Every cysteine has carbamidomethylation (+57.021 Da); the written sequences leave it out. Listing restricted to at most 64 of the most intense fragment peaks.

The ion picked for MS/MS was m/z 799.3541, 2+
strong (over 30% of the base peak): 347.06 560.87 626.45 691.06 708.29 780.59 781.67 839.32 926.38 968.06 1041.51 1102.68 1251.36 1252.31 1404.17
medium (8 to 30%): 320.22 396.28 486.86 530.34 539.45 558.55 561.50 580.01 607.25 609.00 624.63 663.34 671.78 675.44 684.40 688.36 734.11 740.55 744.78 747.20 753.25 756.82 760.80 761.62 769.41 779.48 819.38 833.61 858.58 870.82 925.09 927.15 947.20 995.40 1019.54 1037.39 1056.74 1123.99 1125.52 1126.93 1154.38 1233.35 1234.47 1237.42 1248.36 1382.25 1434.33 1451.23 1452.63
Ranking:
1. GCEPIDFAFGNGWK (prob. 0.99)
Modifications: only the fixed ones
Calculated monoisotopic mass: 1596.7031 Da
Error: -5.9 ppm
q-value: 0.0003
Stretches of unproven order: G1-C2, G10-K14
Peaks accounted for: b3 347.06 | y11 2+ 626.45 | y12 2+ 691.06 | y6 708.29 | y7 779.48 | b7 819.38 | y8 926.38 | b9 1037.39 | y9 1041.51 | y10 1154.38 | y11-NH3 1234.47 | b12-NH3 1248.36 | y11 1251.36 | y11 isotope 1252.31

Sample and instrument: Species: Oryza sativa. Enzyme used for proteolysis: trypsin. Instrument of acquisition: LTQ Orbitrap. Fragment m/z values are accurate only to about 0.5.